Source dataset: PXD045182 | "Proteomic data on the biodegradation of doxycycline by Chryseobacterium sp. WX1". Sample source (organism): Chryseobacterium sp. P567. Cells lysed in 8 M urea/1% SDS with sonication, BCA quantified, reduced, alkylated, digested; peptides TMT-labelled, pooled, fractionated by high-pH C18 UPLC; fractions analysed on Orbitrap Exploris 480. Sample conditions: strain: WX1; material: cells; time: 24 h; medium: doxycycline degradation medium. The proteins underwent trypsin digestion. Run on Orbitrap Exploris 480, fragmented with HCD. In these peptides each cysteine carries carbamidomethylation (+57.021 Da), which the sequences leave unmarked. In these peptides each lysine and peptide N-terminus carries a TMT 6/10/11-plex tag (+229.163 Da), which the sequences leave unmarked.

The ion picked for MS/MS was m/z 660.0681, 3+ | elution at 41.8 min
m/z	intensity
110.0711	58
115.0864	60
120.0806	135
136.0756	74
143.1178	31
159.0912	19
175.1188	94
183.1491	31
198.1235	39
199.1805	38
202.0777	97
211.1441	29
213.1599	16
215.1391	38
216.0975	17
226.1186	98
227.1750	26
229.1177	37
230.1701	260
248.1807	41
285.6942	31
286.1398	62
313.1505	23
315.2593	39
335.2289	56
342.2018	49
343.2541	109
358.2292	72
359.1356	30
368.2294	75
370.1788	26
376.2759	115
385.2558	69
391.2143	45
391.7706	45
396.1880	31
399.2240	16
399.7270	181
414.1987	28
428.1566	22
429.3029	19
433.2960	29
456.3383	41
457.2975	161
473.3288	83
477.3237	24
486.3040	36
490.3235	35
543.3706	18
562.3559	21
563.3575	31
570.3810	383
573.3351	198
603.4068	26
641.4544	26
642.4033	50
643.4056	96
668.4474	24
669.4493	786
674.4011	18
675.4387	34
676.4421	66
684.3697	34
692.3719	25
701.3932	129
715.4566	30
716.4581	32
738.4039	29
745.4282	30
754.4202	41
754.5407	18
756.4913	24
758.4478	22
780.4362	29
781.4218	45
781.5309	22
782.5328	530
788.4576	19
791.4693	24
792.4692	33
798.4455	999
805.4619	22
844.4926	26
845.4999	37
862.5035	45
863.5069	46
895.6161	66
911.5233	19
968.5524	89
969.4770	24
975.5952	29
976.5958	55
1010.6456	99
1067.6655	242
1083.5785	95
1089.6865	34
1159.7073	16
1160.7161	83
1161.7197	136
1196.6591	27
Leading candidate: QVLVLIDGIPQSTPLR
Estimated confidence: 99%
Competing matches: none found
Mods: only the fixed ones
Elemental formula: C87[13C]4H157N22[15N]O25
Precursor error: -0.0 ppm
Share of listed intensity explained: 68%
Order taken from the database: P14-L15
Fragment matches: 175.1188 [y1], 183.1491 [int IP-CO], 198.1235 [int PQ-CO], 199.1805 [int LI-CO], 211.1441 [int IP], 213.1599 [int VL], 216.0975 [int QS], 226.1186 [int PQ], 227.1750 [int LI], 229.1177 [int ID], 230.1701 [cleaved tag], 286.1398 [int IDG], 313.1505 [int PQS], 342.2018 [int LID], 358.2292 [b1], 368.2294 [y3-NH3], 385.2558 [y3], 391.2143 [y7-NH3²⁺], 399.2240 [int LIDG], 399.7270 [y7²⁺], 414.1987 [int PQST], 429.3029 [a2], 457.2975 [b2], 486.3040 [y4], 570.3810 [b3], 573.3351 [y5], 641.4544 [a4], 669.4493 [b4], 684.3697 [y6-NH3], 701.3932 [y6], 754.5407 [a5], 780.4362 [y7-H2O], 781.4218 [y7-NH3], 782.5328 [b5], 798.4455 [y7], 895.6161 [b6], 911.5233 [y8], 968.5524 [y9], 1010.6456 [b7], 1067.6655 [b8], 1083.5785 [y10], 1196.6591 [y11]